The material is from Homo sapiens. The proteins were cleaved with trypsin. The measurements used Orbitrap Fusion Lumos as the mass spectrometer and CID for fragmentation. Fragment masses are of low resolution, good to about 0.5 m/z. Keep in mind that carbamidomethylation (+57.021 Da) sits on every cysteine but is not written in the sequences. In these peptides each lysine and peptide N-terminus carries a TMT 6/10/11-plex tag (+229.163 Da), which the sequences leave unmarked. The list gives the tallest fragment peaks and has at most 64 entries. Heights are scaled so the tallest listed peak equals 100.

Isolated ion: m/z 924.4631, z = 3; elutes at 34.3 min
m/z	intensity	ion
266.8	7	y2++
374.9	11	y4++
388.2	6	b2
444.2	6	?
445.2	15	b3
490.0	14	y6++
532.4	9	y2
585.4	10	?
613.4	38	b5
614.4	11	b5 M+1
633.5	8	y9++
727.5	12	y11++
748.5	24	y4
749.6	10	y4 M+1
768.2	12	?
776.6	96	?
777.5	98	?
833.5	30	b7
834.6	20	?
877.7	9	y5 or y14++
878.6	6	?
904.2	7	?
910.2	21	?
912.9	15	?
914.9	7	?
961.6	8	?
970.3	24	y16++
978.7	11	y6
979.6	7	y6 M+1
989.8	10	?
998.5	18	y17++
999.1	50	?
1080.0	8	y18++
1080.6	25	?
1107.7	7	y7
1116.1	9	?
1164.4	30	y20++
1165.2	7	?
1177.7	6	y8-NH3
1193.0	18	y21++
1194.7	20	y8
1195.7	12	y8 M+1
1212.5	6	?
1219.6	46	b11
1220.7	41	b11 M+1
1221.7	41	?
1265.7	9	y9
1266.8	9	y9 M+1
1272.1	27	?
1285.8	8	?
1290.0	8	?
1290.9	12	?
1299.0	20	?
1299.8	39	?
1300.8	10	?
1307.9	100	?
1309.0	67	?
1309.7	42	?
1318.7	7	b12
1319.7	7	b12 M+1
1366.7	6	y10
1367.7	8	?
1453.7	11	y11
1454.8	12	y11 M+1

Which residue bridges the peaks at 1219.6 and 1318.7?
Observed difference: 99.1. Matching residue: valine (V). Residue mass: 99.1.

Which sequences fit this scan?
TGGPAYGPSSDVSTASETESEKR
Chance of being right: 0.99
Alternative assignments: nothing close